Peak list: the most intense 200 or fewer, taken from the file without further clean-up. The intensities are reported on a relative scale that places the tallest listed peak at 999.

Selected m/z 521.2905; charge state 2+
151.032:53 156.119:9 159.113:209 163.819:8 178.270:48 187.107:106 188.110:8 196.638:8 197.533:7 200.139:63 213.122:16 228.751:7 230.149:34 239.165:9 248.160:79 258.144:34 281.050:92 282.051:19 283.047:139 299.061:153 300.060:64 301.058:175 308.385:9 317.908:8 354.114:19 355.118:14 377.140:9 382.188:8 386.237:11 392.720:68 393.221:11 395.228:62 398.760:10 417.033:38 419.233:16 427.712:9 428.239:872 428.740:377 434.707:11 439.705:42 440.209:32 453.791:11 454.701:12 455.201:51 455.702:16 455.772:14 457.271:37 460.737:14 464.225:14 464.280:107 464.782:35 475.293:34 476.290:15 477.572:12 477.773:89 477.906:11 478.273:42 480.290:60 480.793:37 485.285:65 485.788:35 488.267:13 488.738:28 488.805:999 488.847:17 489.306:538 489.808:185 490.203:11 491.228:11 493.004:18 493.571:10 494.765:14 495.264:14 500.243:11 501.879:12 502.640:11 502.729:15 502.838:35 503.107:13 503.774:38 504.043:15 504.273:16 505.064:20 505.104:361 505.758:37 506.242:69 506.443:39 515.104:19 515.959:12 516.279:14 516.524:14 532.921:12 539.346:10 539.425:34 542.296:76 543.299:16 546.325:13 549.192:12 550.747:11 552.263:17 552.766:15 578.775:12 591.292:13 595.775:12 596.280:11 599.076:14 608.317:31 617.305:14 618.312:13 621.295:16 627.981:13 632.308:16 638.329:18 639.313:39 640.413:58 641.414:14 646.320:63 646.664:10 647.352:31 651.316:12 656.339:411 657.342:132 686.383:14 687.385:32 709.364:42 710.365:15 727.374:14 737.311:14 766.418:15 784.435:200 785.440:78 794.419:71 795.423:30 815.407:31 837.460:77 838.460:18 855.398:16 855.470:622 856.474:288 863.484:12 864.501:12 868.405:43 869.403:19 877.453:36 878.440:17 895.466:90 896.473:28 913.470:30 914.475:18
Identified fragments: 159.113 a2, 187.107 b2, 188.110 b2 13C, 200.139 internal-AK, 230.149 a3, 248.160 y2, 258.144 b3, 386.237 b4, 392.720 y6^2+, 393.221 y6^2+ 13C, 395.228 y3, 419.233 y7-18^2+, 428.239 y7^2+, 428.740 y7^2+ 13C, 477.773 y8^2+, 478.273 y8^2+ 13C, 542.296 y4, 543.299 y4 13C, 638.329 y5-18, 639.313 y5-17, 647.352 b6, 656.339 y5, 657.342 y5 13C, 766.418 y6-18, 784.435 y6, 785.440 y6 13C, 794.419 b7, 795.423 b7 13C, 837.460 y7-18, 838.460 y7-18 13C, 855.470 y7, 856.474 y7 13C, 877.453 b8-18, 878.440 b8-17, 895.466 b8, 896.473 b8 13C
Possible identities:
1. SVAKNFFTK, probability 99%
Mass error: +0.9 ppm
Explained intensity: 47%
Bonds covered: 8 of 8
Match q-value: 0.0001
Source protein: RalBP1-associated Eps domain-containing protein 2 (REPS2, Q8NFH8)
Neutral mass: 1040.566 Da

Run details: Species of origin: Homo sapiens. Sample details: extract: HLA ligand immunoaffinity purification; method: Orbitrap Fusion Lumos DDA. No enzymatic digestion preceded the measurement of these peptides. The data were collected using CID fragmentation.